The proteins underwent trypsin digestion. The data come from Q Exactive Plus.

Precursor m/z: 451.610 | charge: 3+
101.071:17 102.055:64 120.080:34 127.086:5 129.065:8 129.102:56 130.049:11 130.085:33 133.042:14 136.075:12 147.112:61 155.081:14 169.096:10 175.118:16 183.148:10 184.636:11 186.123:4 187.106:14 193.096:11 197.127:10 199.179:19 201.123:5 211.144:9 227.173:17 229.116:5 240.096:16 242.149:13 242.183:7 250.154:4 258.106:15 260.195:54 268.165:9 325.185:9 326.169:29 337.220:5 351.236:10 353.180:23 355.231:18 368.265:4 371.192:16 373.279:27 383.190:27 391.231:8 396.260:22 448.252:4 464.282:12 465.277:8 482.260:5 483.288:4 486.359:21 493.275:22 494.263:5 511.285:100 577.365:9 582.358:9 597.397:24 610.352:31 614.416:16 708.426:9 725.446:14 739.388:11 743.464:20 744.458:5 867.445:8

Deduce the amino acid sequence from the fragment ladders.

A neutral mass of 1351.808 Da follows from the precursor at m/z 451.610 with charge 3+.

y series, C-terminal end first, starting from the mass of water plus a proton (19.018):
y1 147.112: +128.094 = K
y2 260.195: +113.083 = L/I
y3 373.279: +113.084 = L/I
y4 486.359: +113.080 = L/I
y5 614.416: +128.057 = Q
y6 743.464: +129.048 = E
From the last y ion up to MH+: 609.35 = a gap that this step does not resolve

b ions read from the N-terminal end; the starting point is a proton (1.007):
b2 186.123: +185.116 = possibly G + K
b4 396.260: +210.137 = possibly L/I + P
b5 511.285: +115.025 = D
b6 610.352: +99.067 = V
b7 739.388: +129.036 = E
b8 867.445: +128.057 = Q

What the steps support is [gap 185.116][gap 210.137]DVEQLLLK; they leave the rest open. Mass does not tell L from I, so L stands for either.

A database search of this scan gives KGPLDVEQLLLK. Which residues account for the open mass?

185.116 = KG (calculated 185.116)
210.137 = PL (calculated 210.137)
The peptide's calculated mass is 1351.808 Da.

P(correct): 99%
Ions assigned:
  101.07 immonium Q
  102.06 immonium E
  127.09 int. GP-CO
  129.10 y1-H2O
  130.09 y1-NH3
  147.11 y1
  155.08 int. GP
  169.10 b2-NH3
  183.15 int. PL-CO
  186.12 b2
  199.18 int. LL-CO
  201.12 int. LD-CO
  211.14 int. PL
  227.17 int. LL
  229.12 int. LD
  240.10 int. EQ-H2O
  242.15 int. QL
  242.18 y2-H2O
  258.11 int. EQ
  260.20 y2
  268.17 int. GPL
  326.17 int. PLD
  353.18 int. EQL-H2O
  355.23 int. QLL
  368.27 a4
  371.19 int. EQL
  373.28 y3
  383.19 int. GPLD
  396.26 b4
  482.26 b9-NH3++
  483.29 a5
  486.36 y4
  493.28 b5-H2O
  494.26 b5-NH3
  511.29 b5
  582.36 a6
  597.40 y5-NH3
  610.35 b6
  614.42 y5
  725.45 y6-H2O
  739.39 b7
  743.46 y6
  867.45 b8